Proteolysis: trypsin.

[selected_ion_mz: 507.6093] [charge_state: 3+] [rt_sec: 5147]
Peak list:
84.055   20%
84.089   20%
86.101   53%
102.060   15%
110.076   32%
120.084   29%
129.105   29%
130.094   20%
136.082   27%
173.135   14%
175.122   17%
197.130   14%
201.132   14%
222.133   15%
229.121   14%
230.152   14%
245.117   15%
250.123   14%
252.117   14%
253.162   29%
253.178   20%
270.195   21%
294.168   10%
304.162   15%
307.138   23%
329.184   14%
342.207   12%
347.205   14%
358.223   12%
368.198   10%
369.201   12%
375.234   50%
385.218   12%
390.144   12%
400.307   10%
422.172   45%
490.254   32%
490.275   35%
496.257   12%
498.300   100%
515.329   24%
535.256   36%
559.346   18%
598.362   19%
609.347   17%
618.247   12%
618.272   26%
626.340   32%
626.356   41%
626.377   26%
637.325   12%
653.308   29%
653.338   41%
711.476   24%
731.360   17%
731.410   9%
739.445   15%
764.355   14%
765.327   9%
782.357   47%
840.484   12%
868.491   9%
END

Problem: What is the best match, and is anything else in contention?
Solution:
- LRLDQLEYDSLR - 99%

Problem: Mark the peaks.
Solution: 175.122 [y1] | 253.162 [b2-17] | 270.195 [b2] | 375.234 [y3] | 385.218 [int RLD] | 490.254 [y4] | 498.300 [b4] | 598.362 [a5] | 609.347 [b5-17] | 626.356 [b5] | 653.338 [y5] | 739.445 [b6] | 764.355 [y6-18] | 765.327 [y6-17] | 782.357 [y6] | 840.484 [a7] | 868.491 [b7]